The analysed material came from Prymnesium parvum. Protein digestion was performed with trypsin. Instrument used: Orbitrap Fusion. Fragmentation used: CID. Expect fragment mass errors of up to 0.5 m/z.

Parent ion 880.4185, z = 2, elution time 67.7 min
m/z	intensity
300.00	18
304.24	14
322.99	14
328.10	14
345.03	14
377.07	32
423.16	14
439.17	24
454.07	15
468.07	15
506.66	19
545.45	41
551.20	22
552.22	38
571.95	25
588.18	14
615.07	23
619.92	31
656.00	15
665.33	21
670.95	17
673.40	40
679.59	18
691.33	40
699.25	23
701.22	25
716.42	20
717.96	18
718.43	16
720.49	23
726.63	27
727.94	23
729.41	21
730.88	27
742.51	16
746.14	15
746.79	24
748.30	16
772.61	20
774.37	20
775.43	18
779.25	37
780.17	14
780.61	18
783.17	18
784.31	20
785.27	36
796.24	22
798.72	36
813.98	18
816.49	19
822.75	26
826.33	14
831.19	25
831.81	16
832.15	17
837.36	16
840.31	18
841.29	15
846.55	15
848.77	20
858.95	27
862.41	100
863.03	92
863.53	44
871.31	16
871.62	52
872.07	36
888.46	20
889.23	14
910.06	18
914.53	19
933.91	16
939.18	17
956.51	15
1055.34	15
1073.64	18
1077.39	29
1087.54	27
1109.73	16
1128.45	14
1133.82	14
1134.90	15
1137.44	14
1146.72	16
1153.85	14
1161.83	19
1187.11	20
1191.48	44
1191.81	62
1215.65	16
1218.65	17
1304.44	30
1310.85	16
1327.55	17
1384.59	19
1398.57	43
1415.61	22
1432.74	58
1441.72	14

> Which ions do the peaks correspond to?
545.45 y5, 673.40 y6, 774.37 y7, 1077.39 y10, 1191.81 y11, 1304.44 y12, 1432.74 y14, 328.10 b4, 1087.54 b12, 1215.65 b13, 1415.61 b15, 439.17 b6-NH3, 551.20 b7-H2O, 552.22 b7-NH3, 665.33 b8-H2O, 1327.55 b14-NH3, 871.62 precursor-H2O^2

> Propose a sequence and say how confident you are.
1. NGGVGALNDMGTQEAAVR | 0.99

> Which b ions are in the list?
b4, b12, b13 and b15.

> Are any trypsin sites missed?
It has none.